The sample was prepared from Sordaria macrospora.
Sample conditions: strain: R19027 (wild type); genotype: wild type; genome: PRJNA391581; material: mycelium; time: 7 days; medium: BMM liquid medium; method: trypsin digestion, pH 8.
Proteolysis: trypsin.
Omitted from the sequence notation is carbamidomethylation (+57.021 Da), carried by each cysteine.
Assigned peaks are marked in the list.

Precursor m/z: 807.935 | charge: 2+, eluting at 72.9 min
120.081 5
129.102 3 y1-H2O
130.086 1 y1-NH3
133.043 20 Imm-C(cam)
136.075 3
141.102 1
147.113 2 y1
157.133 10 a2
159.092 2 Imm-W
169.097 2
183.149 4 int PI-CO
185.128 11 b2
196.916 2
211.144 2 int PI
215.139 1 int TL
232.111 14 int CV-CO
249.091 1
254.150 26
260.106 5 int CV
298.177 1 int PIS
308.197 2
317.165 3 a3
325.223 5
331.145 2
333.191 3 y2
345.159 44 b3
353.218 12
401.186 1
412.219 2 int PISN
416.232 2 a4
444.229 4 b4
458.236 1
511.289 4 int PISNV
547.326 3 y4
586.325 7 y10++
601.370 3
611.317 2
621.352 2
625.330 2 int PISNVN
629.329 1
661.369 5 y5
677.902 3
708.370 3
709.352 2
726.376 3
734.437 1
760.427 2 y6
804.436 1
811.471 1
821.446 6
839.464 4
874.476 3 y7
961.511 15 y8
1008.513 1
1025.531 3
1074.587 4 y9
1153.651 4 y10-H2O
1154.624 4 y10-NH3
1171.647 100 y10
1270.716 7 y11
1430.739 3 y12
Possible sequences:
- AICVPISNVNTLWK (very high)
Modified residues: only the fixed ones; Elemental formula: C73H119N19O20S; Calculated monoisotopic mass: 1613.8599 Da; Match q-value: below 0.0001; From protein: mRNA 3'-end-processing protein RNA14 (SMACR_08606, A0A8S8ZT32); Position in protein: 400-413; Measured neutral mass: 1613.855 Da; Order not shown by the fragments: A1-I2, T11-L12